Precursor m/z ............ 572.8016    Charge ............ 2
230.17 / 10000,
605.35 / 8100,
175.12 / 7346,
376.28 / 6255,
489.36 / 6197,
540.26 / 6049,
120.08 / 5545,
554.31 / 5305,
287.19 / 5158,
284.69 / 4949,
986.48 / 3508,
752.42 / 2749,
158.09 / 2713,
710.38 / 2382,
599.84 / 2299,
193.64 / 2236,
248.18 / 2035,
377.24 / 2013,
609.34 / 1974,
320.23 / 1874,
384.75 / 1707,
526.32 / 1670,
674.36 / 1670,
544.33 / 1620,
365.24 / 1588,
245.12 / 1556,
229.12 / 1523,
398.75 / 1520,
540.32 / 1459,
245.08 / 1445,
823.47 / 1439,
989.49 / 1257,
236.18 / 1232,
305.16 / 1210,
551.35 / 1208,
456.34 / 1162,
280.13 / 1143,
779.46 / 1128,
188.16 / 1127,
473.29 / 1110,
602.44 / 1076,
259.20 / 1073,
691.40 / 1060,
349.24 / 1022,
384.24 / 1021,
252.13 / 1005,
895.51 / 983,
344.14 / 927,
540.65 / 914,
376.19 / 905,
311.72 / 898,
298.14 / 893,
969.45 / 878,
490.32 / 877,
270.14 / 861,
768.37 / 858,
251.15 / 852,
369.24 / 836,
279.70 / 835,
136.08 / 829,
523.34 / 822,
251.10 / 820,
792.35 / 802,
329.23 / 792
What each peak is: {"175.12": "y1", "540.26": "y4", "768.37": "y6", "377.24": "b1", "490.32": "b2", "605.35": "b3", "752.42": "b4", "158.09": "y1-NH3", "245.12": "y2-NH3", "349.24": "a1", "376.19": "int(IDF)", "120.08": "immonium F", "230.17": "cleaved tag"}
Proposed sequence: [TMT6plex]-FIDFMSR
Conf.: probable, 95%
Also possible: none
Matched intensity: 36% | Neutral mass: 1143.589 Da | Termini: one end was not made by the enzyme

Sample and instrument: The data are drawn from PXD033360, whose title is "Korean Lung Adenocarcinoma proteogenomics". Taxon: Homo sapiens. The sample: material: lung tissue; clinical group: never-smoker lung adenocarcinoma without EGFR or ALK alteration; extract: tryptic peptides, high-pH reversed-phase fraction, global proteome; fraction: 22. The protease used was trypsin. Fragmentation: HCD; instrument: Q Exactive.